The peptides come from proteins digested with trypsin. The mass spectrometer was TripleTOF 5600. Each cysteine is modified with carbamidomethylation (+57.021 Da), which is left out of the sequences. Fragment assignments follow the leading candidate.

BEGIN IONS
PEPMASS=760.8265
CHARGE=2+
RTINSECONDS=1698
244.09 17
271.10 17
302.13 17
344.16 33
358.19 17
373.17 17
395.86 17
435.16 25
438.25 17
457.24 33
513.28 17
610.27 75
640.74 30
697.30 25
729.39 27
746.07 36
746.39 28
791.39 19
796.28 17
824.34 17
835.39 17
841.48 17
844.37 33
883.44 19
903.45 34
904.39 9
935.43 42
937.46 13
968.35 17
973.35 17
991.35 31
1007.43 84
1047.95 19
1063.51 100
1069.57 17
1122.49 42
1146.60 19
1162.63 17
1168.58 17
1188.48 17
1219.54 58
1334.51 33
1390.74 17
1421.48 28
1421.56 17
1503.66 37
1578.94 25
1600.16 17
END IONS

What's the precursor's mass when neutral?
1519.638 Da; that is (m/z − 1.00728) times 2.

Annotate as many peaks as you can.
302.13 (b(3)); 610.27 (y(10)^2); 697.30 (y(6)); 824.34 (b(7)); 844.37 (y(7)); 1007.43 (y(8)); 1122.49 (y(9)); 1219.54 (y(10)); 1334.51 (y(11)); 1421.56 (y(12))

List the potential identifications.
VSDPDYFNDFSSK - 99%

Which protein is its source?
LPS-assembly protein LptD (lptD, A0A377XZX4), residues 334 to 346 (shared; other genes: 4).